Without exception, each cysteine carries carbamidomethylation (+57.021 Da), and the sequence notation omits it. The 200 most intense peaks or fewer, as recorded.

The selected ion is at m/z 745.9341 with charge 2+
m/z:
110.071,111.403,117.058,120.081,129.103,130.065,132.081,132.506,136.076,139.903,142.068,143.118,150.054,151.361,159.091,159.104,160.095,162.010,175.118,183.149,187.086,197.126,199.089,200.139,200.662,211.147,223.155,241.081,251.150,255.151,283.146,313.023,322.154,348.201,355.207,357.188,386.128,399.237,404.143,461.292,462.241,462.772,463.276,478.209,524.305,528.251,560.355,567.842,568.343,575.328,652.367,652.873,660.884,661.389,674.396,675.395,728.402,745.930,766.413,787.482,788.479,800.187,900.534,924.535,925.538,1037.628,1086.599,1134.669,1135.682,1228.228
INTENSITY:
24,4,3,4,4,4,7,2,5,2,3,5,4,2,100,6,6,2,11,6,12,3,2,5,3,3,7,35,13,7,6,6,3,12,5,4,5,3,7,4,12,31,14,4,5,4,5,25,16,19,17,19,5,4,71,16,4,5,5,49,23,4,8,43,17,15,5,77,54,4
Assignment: GLWPLHIVLWTR
Estimated probability: 0.99
Elemental formula: C74H111N19O14
Calculated mass: 1489.8558 Da
Precursor mass error: -1.4 ppm
Cleavages seen: 9 of 11
Source protein: TGF-beta receptor type-2 (TGFBR2, P37173)
Taxon: Homo sapiens
Precursor neutral mass: 1489.854 Da
Identified fragments: immonium W (159.091); y9 (1134.669); y5 (674.396); y9 iso1 (1135.682); y6 (787.482); y7 (924.535); y7 2+ (462.772); y9 2+ (567.842); immonium H (110.071); y6 iso1 (788.479); y4 (575.328); y10-NH3 2+ iso1 (652.873); y7 iso1 (925.538); y10-NH3 2+ (652.367); y5 iso1 (675.395); y9 2+ iso1 (568.343); y8 (1037.628); y7 2+ iso1 (463.276); LH internal (251.150); PLH internal (348.201); y3 (462.241); y1 (175.118); LH-CO internal (223.155); immonium W iso1 (160.095); p 2+ (745.930); PLHIV internal (560.355); a2 (143.118); y10 2+ (660.884); y10 2+ iso1 (661.389); b3 (357.188); VLW internal (399.237)

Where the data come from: Sampled organism(s): Homo sapiens. Digest: trypsin. Ions fragmented via HCD.